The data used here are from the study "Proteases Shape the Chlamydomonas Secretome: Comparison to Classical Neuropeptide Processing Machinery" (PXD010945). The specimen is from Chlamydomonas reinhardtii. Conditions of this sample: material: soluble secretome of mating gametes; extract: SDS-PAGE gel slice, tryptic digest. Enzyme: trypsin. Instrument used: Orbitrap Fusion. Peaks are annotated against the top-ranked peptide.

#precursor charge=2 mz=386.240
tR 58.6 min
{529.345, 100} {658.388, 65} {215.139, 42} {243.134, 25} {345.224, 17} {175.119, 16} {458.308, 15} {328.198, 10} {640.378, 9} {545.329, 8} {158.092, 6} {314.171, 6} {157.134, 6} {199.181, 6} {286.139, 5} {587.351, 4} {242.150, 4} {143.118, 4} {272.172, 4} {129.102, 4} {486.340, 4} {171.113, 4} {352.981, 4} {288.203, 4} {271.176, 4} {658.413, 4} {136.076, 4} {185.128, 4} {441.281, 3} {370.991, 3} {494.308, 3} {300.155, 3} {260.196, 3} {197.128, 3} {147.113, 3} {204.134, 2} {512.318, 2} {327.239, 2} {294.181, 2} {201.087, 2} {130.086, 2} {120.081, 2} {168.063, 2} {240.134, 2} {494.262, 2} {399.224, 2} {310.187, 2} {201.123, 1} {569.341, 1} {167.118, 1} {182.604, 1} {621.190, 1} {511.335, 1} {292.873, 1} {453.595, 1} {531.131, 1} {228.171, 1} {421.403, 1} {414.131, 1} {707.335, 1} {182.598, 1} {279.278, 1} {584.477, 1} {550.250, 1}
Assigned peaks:
175.119 → y1
288.203 → y2
345.224 → y3
458.308 → y4
529.345 → y5
658.388 → y6
243.134 → b2
314.171 → b3
158.092 → y1-NH3
271.176 → y2-NH3
328.198 → y3-NH3
441.281 → y4-NH3
512.318 → y5-NH3
640.378 → y6-H2O
215.139 → a2
143.118 → int. LG-CO
157.134 → int. AL-CO
171.113 → int. LG
185.128 → int. AL
201.087 → int. EA
242.150 → int. ALG
Possible peptides:
  IEALGLR - 80%
  LEALGIR - 10%
  LEALGLR - 10%
Measured neutral mass: 770.465 Da